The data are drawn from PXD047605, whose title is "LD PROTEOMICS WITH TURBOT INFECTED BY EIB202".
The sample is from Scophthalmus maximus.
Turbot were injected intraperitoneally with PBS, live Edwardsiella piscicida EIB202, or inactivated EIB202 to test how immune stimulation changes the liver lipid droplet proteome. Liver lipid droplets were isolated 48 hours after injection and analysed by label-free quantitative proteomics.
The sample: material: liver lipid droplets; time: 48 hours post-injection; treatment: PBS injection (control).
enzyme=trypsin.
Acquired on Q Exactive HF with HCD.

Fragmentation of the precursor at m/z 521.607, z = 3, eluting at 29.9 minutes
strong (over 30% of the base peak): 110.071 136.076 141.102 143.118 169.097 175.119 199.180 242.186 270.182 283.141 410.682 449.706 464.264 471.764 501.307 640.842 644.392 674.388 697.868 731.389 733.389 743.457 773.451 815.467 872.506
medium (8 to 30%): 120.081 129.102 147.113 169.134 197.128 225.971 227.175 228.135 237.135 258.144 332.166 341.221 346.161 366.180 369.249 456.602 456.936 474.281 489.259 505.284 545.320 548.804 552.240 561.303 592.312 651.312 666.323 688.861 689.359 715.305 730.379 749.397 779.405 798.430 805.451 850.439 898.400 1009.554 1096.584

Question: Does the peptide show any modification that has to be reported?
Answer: No.

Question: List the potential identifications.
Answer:
1) PANPSSHEVVAWIR (0.99)

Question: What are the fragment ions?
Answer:
| m/z | ion |
|---|---|
| 110.071 | Imm-H |
| 141.102 | a2 |
| 169.097 | b2 |
| 175.119 | y1 |
| 270.182 | int. VVA |
| 283.141 | b3 |
| 346.161 | b7^2 |
| 366.180 | int. HEV |
| 410.682 | b8^2 |
| 474.281 | y3 |
| 489.259 | y13^3 |
| 505.284 | y8^2 |
| 545.320 | y4 |
| 548.804 | y9^2 |
| 592.312 | y10^2 |
| 640.842 | y11^2 |
| 644.392 | y5 |
| 688.861 | y12-18^2 |
| 689.359 | y12-17^2 |
| 697.868 | y12^2 |
| 733.389 | y13^2 |
| 743.457 | y6 |
| 872.506 | y7 |
| 1009.554 | y8 |
| 1096.584 | y9 |